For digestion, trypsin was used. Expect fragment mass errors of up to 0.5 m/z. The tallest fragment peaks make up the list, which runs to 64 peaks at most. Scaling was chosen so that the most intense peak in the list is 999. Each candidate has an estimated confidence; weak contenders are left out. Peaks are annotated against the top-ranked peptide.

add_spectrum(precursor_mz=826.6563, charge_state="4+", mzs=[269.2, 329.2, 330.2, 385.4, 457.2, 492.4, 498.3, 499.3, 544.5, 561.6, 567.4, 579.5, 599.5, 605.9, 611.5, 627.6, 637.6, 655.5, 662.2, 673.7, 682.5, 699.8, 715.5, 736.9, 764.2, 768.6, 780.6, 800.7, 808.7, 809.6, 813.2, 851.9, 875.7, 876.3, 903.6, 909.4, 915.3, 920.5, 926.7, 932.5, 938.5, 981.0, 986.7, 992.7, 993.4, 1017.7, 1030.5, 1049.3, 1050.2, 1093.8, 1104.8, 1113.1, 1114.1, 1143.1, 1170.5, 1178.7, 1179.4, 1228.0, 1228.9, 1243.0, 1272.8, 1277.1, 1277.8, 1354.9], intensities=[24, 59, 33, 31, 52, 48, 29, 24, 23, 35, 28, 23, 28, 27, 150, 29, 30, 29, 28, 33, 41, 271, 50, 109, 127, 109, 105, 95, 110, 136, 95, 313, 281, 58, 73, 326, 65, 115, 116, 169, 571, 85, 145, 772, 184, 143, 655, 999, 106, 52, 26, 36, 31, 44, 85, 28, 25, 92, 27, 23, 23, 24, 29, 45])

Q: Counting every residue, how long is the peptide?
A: It has 30 residues.

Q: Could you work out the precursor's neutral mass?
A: 3302.596 Da, where the mass equals 4 times (m/z − 1.00728).

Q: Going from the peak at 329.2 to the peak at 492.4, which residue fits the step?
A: The gap is 163.2, which matches tyrosine (Y), residue mass 163.1.

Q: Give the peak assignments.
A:
269.2	y2
682.5	y12^2+
800.7	y14^2+
1049.3	y19^2+
699.8	y19^3+
1113.1	y20^2+
1170.5	y21^2+
780.6	y21^3+
1228.0	y22^2+
1277.1	y23^2+
851.9	y23^3+
875.7	y24^3+
909.4	y25^3+
938.5	y26^3+
992.7	y27^3+
1030.5	y28^3+
329.2	b3
492.4	b4
932.5	y26-H2O^3+ or y26-NH3^3+

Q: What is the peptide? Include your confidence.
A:
* SQIYSTAVDNQPSVDVHVLQGER[Label:13C(6)15N(4)]PM[Oxidation]AADNK[Label:13C(6)15N(2)] - confident

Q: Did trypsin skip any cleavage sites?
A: None.

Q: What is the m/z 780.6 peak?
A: The ion y21^3+ gives the peak at m/z 780.6; it corresponds to the last 21 residues (NQPSVDVHVLQGERPMAADNK), charge 3+.

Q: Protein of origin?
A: Chaperone protein DnaK (dnaK, A6QHC3), residues 393 to 422.